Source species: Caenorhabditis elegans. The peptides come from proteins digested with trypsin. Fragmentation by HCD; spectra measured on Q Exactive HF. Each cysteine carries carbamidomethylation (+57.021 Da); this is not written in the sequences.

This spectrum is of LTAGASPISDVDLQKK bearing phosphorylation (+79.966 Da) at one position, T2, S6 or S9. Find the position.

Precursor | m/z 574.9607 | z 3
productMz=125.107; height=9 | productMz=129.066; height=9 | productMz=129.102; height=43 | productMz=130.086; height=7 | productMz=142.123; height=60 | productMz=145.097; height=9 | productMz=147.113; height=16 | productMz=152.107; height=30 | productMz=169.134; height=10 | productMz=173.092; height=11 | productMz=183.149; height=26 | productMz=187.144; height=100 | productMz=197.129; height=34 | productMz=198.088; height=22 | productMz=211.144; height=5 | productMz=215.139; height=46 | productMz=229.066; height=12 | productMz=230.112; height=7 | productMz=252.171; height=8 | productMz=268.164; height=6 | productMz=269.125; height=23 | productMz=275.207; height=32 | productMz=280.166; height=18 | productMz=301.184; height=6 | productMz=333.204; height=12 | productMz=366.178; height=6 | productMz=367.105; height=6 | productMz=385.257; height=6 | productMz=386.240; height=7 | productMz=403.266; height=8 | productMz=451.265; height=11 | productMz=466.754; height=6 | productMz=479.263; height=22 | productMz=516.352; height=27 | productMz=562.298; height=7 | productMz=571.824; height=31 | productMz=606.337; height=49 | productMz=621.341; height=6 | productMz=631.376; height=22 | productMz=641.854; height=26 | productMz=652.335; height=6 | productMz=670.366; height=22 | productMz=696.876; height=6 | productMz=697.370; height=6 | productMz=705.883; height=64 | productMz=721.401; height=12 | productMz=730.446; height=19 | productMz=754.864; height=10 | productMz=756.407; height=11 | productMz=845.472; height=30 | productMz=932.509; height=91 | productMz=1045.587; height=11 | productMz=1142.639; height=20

The modification lies on S6, hence LTAGAS[Phospho]PISDVDLQKK. Supporting ion data: y10²⁺ at 571.824, y8 at 932.509 and y10 at 1142.639. Fit: S6, not S9. Take b2 at 215.139 and y14²⁺ at 754.864: this evidence fits S6 and not T2.

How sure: 99%
Fragment annotation: 129.066 is AG internal; 129.102 is y1-H2O; 130.086 is y1-NH3; 145.097 is TA-CO internal; 147.113 is y1; 173.092 is TA internal; 183.149 is PI-CO internal; 187.144 is a2; 197.129 is b2-H2O; 211.144 is PI internal; 215.139 is b2; 230.112 is TAG internal; 268.164 is b3-H2O; 275.207 is y2; 385.257 is y3-H2O; 386.240 is y3-NH3; 403.266 is y3; 466.754 is y8²⁺; 516.352 is y4; 571.824 is y10²⁺; 606.337 is y11-H3PO4²⁺; 631.376 is y5; 641.854 is y12-H3PO4²⁺; 670.366 is y13-H3PO4²⁺; 705.883 is y14-H3PO4²⁺; 730.446 is y6; 754.864 is y14²⁺; 756.407 is y15-H3PO4²⁺; 845.472 is y7; 932.509 is y8; 1045.587 is y9; 1142.639 is y10